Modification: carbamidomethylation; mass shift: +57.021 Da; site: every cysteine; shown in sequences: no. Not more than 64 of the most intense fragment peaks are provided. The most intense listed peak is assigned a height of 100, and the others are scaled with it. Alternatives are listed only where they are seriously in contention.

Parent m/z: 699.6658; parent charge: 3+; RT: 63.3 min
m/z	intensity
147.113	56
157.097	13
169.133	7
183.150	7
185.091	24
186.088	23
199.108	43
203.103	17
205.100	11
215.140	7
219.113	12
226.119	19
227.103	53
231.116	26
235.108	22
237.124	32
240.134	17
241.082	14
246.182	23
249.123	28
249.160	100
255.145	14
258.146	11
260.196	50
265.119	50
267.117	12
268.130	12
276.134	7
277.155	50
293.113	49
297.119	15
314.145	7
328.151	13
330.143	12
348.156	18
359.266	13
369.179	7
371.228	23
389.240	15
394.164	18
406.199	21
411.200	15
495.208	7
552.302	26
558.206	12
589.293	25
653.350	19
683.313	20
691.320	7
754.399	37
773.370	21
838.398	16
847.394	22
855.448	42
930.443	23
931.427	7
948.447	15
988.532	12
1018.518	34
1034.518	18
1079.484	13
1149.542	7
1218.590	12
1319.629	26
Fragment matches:
- 147.113: y1
- 260.196: y2
- 389.240: y3
- 552.302: y4
- 653.350: y5
- 754.399: y6
- 855.448: y7
- 1018.518: y8
- 1149.542: y9
- 258.146: b2
- 847.394: b7
- 948.447: b8
- 1079.484: b9
- 371.228: y3-H2O
- 240.134: b2-H2O
- 369.179: b3-H2O
- 185.091: b3-H2O++
- 249.123: b4-H2O++
- 930.443: b8-H2O
- 931.427: b8-NH3
- 314.145: internal QGQ
- 394.164: internal TYE
- 495.208: internal TTYE
Leading candidate: KEEQGQFTMYTTTYELK 99%
Chemical formula: C93H141N21O32S
Calculated mass: 2095.9772 Da
Error: -0.8 ppm
Cleavages seen: 11 of 16
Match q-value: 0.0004
Order taken from the database: K1-E2, E3-F7
Likely co-fragmented peptide: IYEFPETDDEEENKLVK, charge 3, m/z 700.00; its peaks: y2 246.182, b2 277.155, y3 359.266, b3 406.199, y8 988.532, y10 1218.590, y11 1319.629

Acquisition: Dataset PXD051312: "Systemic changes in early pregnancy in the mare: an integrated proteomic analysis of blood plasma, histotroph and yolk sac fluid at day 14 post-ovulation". Organism(s): Equus caballus. For digestion, trypsin was used. Fragmentation was carried out by HCD.